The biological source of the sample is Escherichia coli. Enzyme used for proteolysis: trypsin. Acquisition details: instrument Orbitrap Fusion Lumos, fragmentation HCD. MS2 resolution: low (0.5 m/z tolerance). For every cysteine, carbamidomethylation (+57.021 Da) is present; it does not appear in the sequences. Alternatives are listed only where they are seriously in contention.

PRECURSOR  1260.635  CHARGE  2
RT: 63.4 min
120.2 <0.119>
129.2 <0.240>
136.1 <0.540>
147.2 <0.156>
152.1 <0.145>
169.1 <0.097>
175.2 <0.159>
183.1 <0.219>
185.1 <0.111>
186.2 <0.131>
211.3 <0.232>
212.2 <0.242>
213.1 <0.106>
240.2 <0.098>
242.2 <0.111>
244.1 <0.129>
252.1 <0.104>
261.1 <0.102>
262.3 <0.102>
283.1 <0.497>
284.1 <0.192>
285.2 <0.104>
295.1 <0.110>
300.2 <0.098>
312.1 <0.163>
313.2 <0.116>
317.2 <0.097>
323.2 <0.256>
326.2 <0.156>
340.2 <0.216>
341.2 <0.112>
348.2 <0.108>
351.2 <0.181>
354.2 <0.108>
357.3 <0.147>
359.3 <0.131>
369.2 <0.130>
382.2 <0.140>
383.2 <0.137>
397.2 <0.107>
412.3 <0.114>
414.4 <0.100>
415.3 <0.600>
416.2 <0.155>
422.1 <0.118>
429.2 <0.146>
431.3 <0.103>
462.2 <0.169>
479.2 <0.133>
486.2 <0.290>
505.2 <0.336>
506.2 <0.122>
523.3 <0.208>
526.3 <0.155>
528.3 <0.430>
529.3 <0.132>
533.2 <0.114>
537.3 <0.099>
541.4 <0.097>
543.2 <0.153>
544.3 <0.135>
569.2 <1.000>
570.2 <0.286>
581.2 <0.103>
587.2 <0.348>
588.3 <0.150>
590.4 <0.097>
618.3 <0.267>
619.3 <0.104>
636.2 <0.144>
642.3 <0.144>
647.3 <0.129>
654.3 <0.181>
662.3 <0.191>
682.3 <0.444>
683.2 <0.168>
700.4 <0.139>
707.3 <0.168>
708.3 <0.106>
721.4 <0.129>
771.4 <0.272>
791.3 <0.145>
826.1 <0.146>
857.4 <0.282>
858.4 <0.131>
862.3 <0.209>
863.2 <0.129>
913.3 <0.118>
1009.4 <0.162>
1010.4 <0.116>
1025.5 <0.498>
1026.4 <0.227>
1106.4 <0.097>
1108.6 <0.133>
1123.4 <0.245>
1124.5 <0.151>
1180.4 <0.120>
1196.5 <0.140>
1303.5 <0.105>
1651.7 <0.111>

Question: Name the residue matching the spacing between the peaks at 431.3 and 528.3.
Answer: The distance between the peaks is 97.0, which fits the residue mass of proline (P), 97.1.

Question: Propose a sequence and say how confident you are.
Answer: [Gln->pyro-Glu]-QVGM[Oxidation]ATLAVPIHNAEEAFNPNAVK - 0.99

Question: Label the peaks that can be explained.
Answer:
ion	m/z
imm(F)	120.2
y1-H2O	129.2
y1	147.2
a2	183.1
a3	240.2
y3-NH3	300.2
y3	317.2
b4-H2O	397.2
b4	415.3
b4 13C	416.2
y4	431.3
b5	486.2
y5	528.3
y5 13C	529.3
b6-H2O	569.2
b6	587.2
b6 13C	588.3
y6	642.3
b7-H2O	682.3
b7	700.4
b8	771.4
y15++	826.1
y12	1303.5

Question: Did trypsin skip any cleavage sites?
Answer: No, none.

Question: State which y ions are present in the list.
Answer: y1, y3, y4, y5, y6, y12 and y15.